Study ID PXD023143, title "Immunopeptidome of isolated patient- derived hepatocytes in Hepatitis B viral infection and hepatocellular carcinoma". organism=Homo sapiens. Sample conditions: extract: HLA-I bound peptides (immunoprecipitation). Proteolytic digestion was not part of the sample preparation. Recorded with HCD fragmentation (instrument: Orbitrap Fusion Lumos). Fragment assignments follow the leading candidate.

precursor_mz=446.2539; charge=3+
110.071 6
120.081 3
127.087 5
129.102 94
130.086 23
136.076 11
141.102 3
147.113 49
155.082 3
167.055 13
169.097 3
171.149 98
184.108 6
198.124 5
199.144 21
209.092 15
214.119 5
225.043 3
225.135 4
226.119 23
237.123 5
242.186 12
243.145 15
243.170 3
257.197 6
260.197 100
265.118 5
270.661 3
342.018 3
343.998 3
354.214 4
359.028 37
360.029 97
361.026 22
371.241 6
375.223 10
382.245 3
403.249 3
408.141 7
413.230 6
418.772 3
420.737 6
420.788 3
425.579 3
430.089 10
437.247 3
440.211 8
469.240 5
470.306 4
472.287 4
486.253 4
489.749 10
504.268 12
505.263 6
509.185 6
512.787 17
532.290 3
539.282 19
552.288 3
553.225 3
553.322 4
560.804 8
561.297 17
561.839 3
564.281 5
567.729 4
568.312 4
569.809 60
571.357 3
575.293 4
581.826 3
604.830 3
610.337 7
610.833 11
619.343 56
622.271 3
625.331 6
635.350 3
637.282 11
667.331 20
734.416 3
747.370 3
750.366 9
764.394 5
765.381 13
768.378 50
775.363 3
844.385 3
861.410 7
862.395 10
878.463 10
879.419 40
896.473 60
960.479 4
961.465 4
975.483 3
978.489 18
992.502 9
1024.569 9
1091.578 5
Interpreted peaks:
  129.102 y1-H2O
  130.086 y1-NH3
  136.076 imm Y
  147.113 y1
  171.149 a2
  199.144 b2
  214.119 int(VN)
  237.123 int(TY-CO)
  242.186 y2-H2O
  243.145 int(NK)
  243.170 y2-NH3
  257.197 int(KK)
  260.197 y2
  265.118 int(TY)
  371.241 int(NKK)
  375.223 y3
  408.141 int(YED)
  413.230 y10^3
  470.306 int(VNKK)
  472.287 int(NKKT)
  486.253 y4-H2O
  504.268 y4
  509.185 int(TYED)
  512.787 y8^2
  539.282 b9^2
  560.804 y9-H2O^2
  561.297 y9-NH3^2
  569.809 y9^2
  610.337 y10-H2O^2
  610.833 y10-NH3^2
  619.343 y10^2
  667.331 y5
  750.366 y6-H2O
  768.378 y6
  878.463 y7-H2O
  896.473 y7
  1024.569 y8
Peptide matches:
1. VVNKKTYEDLK	99%
Precursor error: +0.0 ppm
Explained intensity: 62%
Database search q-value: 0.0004
Protein: Splicing factor 3A subunit 3 (SF3A3, Q12874)
Precursor neutral mass: 1335.740 Da
Order taken from the database: none